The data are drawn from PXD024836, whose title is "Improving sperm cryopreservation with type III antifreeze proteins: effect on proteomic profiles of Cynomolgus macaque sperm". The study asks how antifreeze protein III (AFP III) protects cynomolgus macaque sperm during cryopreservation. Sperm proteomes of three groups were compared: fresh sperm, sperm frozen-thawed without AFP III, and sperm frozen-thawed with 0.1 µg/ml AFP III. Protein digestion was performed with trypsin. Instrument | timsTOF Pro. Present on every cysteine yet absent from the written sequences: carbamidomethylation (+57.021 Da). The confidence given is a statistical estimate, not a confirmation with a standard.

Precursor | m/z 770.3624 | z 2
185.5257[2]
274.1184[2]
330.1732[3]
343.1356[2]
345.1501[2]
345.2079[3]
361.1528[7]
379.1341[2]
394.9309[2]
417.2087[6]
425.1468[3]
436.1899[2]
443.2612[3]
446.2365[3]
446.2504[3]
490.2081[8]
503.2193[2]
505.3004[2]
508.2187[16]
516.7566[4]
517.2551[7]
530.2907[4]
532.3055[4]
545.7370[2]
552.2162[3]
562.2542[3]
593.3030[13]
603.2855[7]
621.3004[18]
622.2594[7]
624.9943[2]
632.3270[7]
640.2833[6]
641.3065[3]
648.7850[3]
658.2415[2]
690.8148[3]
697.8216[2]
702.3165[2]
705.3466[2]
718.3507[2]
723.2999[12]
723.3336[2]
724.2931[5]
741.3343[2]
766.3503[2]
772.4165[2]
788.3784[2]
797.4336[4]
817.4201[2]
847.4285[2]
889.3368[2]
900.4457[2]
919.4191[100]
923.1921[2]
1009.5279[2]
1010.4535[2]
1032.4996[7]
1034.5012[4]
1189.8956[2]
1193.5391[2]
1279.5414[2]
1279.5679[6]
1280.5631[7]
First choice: FLSCLPVTADTCR
Est. probability: 99%
Formula: C65H106N18O21S2 | Calculated mass: 1538.7221 Da | Explained intensity: 65% | Bonds covered: 7 of 12 | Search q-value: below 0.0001 | Precursor neutral mass: 1538.710 Da
Fragment annotation: 274.1184 is CL internal, 330.1732 is b3-H2O, 361.1528 is LSC internal, 436.1899 is y3, 490.2081 is b4-H2O, 508.2187 is b4, 516.7566 is y9 2+, 593.3030 is a5, 603.2855 is b5-H2O, 621.3004 is b5, 622.2594 is y5, 640.2833 is y11 2+, 718.3507 is b6, 723.2999 is y6, 817.4201 is b7, 900.4457 is b8-H2O, 919.4191 is y8, 1032.4996 is y9, 1279.5679 is y11, 1280.5631 is y11 13C